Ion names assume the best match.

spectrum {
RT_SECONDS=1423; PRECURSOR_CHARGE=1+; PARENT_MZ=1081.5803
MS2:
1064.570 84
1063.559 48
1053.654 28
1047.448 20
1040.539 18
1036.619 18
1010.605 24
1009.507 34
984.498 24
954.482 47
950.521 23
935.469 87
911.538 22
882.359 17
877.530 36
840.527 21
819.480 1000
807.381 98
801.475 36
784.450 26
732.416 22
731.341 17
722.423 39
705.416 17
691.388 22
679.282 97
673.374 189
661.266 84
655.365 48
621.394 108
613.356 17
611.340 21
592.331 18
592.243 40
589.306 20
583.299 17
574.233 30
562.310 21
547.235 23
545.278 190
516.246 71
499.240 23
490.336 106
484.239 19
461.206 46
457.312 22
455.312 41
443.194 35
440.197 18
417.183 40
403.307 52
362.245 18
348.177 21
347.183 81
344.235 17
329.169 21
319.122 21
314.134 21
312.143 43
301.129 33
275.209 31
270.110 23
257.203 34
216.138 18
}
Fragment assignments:
- 216.138: internal SK
- 257.203: y2-18
- 275.209: y2
- 314.134: internal DPT
- 344.235: internal SKK
- 403.307: y3
- 417.183: internal PTMS
- 443.194: b4-18
- 461.206: b4
- 490.336: y4
- 545.278: internal PTMSK
- 574.233: b5-18
- 592.243: b5
- 621.394: y5
- 661.266: b6-18
- 673.374: internal PTMSKK
- 679.282: b6
- 705.416: y6-17
- 722.423: y6
- 801.475: y7-18
- 807.381: b7
- 819.480: y7
- 935.469: b8
- 1063.559: precursor-18
- 1064.570: precursor-17
Peptide matches:
1) FDPTMSKKK: 99%
Modified residues: none
Elemental formula: C48H80N12O14S
Error: +8.6 ppm
Cleavages seen: 7 of 8
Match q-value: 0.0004
Source protein: Eukaryotic translation initiation factor 2 subunit 2 (EIF2S2, P20042)
Protein positions: 8-16
Observed mass: 1080.573 Da
Order taken from the database: F1-D2

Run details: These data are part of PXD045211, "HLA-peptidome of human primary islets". Organism of origin: Homo sapiens. The study asks how interferon-alpha changes the HLA class I peptide repertoire presented by pancreatic beta cells, relevant to type 1 diabetes. This dataset holds the validation arm: HLA-I-bound peptides eluted from untreated primary human islet preparations from two non-diabetic donors, each injected twice. Conditions of this sample: material: pancreatic islets; clinical group: non-diabetic donor; treatment: none (untreated); extract: HLA class I-bound peptides (W6/32 immunoprecipitation). No protease digestion was performed before the peptides were measured. Source instrument: timsTOF SCP.